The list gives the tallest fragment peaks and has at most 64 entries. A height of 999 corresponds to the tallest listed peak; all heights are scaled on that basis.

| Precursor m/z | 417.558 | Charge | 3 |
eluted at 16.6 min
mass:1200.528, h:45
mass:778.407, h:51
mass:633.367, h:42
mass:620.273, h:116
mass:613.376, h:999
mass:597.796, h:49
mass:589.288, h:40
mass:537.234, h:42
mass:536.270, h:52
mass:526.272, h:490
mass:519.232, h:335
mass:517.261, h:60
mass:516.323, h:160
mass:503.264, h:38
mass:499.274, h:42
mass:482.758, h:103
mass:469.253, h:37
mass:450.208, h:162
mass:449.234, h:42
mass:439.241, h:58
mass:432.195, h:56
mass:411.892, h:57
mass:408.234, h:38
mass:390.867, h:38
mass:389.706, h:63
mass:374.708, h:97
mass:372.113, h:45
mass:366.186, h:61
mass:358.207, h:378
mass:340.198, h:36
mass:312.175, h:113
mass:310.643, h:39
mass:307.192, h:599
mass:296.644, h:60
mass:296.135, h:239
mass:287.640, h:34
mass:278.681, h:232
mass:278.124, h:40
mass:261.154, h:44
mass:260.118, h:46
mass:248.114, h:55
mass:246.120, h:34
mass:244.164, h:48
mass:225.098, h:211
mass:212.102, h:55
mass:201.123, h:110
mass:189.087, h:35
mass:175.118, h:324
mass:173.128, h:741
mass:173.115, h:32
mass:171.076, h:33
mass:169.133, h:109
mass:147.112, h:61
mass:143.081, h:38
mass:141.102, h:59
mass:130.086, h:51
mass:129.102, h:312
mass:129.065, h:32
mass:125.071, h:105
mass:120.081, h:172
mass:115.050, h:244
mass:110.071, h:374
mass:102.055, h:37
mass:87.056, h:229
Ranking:
  HSAPGSTPVK[GG]R | 99%
Mods: a diglycine remnant of ubiquitin on K10 | Theoretical neutral mass: 1249.6527 Da | Share of listed intensity explained: 43% | Cleavages seen: 7 of 10 | Taxon: Mus musculus | Order not shown by the fragments: H1-S2, P4-G5, V9-K10
Matched peaks:
110.071 imm H
171.076 internal ST-H2O
175.118 y1
189.087 internal ST
225.098 b2
260.118 b6-H2O^2+
278.124 b3-H2O
296.135 b3
307.192 y4^2+
310.643 b7-H2O^2+
432.195 b5-H2O
450.208 b5
516.323 y3
519.232 b6-H2O
537.234 b6
613.376 y4
620.273 b7-H2O

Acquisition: The sample derives from Mus musculus. Recorded for this sample: material: macrophages; treatment: lipopolysaccharide; extract: K-ε-GG ubiquitin remnant peptide enrichment. The proteins had been digested by trypsin. Mass spectrometer Q Exactive, fragmentation HCD.